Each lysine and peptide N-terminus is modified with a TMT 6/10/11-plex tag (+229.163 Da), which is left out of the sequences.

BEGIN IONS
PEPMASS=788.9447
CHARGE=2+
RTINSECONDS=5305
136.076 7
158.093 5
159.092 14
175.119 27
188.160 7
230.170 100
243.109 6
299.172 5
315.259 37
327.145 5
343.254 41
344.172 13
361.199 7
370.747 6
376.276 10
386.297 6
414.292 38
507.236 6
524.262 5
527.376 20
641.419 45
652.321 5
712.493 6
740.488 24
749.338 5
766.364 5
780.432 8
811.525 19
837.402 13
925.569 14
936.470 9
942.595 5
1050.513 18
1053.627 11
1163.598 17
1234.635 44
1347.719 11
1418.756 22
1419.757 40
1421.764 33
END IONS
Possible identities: {"IALNVANQYWR": 0.99}
PTMs: only the fixed ones | Chemical formula: C70[13C]4H114N19[15N]O18 | Error: +1.5 ppm | Backbone bonds with an ion: 10 of 10 | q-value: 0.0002 | Source protein: GH20621p (Jhbp13, Q9VK12) | Organism: Drosophila melanogaster | Neutral mass: 1575.875 Da | Order not shown by the fragments: none
Peak labels: 136.08 = imm. Y, 158.09 = y1-NH3, 159.09 = imm. W, 175.12 = y1, 230.17 = intact tag, 243.11 = int NQ, 299.17 = int ALN, 315.26 = a1, 343.25 = b1, 344.17 = y2-NH3, 361.20 = y2, 386.30 = a2, 414.29 = b2, 507.24 = y3-NH3, 524.26 = y3, 527.38 = b3, 641.42 = b4, 652.32 = y4, 712.49 = a5, 740.49 = b5, 749.34 = y5-NH3, 766.36 = y5, 780.43 = precursor-NH3^2+, 811.53 = b6, 837.40 = y6, 925.57 = b7, 936.47 = y7, 1050.51 = y8, 1053.63 = b8, 1163.60 = y9, 1234.64 = y10

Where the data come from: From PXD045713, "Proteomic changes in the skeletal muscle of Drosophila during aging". Sample source (organism): Drosophila melanogaster. Experimental condition: run type: fraction series; strain: w1118; material: thorax (skeletal muscle), male; mixed conditions: age 1 week and 8 weeks; fraction: 15. The sample was digested using trypsin. Instrument used: Orbitrap Fusion. Fragmentation used: HCD.